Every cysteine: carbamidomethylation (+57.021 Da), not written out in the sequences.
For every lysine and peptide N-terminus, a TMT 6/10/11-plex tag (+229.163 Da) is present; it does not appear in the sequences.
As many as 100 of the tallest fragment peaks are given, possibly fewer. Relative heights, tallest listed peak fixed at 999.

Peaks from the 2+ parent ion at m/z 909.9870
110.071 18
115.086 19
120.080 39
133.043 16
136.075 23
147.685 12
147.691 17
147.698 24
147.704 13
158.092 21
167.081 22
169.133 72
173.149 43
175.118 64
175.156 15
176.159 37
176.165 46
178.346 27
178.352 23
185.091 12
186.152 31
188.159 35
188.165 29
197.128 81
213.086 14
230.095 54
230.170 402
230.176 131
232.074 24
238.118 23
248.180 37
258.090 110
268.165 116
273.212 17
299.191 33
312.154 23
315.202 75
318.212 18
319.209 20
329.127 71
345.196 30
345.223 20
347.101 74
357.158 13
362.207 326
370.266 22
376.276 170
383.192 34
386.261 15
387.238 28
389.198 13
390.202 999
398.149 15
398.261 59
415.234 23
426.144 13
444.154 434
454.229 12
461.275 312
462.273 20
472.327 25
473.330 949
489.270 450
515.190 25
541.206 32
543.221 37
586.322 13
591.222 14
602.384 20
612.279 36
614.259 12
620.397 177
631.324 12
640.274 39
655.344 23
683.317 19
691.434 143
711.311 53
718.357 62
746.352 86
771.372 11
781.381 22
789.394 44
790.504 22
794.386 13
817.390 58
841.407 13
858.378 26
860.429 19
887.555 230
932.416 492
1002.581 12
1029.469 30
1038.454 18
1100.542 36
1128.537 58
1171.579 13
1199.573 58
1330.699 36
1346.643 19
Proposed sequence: CVPCADPVAFPK [99%]
Modifications: only the fixed ones | Molecular formula: C76[13C]8H133N17[15N]2O21S2 | Calculated monoisotopic mass: 1817.9574 Da | Error: +1.1 ppm | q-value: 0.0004 | Precursor neutral mass: 1817.959 Da | Order not fixed by the main ion series: none
Matched peaks: 120.080 [immonium F] | 133.043 [immonium C(cam)] | 169.133 [internal-VP-28] | 185.091 [internal-DP-28] | 197.128 [internal-VP] | 213.086 [internal-DP] | 230.095 [internal-PC-28] | 230.170 [intact tag] | 232.074 [internal-CA] | 258.090 [internal-PC] | 268.165 [internal-PVA] | 312.154 [internal-DPV] | 329.127 [internal-PCA] | 347.101 [internal-CAD] | 357.158 [internal-VPC] | 362.207 [a1] | 376.276 [y1] | 383.192 [internal-ADPV] | 390.202 [b1] | 415.234 [internal-PVAF] | 444.154 [internal-PCAD] | 461.275 [a2] | 473.330 [y2] | 489.270 [b2] | 541.206 [internal-PCADP] | 586.322 [b3] | 602.384 [y3-18] | 620.397 [y3] | 640.274 [internal-PCADPV] | 691.434 [y4] | 718.357 [a4] | 746.352 [b4] | 789.394 [a5] | 790.504 [y5] | 817.390 [b5] | 887.555 [y6] | 932.416 [b6] | 1002.581 [y7] | 1029.469 [b7] | 1100.542 [a8] | 1128.537 [b8] | 1171.579 [a9] | 1199.573 [b9] | 1330.699 [y10] | 1346.643 [b10]

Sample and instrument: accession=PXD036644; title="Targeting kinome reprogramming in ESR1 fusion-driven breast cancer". Organisms in this study: Homo sapiens and Mus musculus. The sample: material: patient-derived xenograft tumor; clinical group: ER-positive breast cancer; fraction: 05. Enzymatic digestion was performed using trypsin. Fragmentation by HCD; spectra measured on LTQ Orbitrap.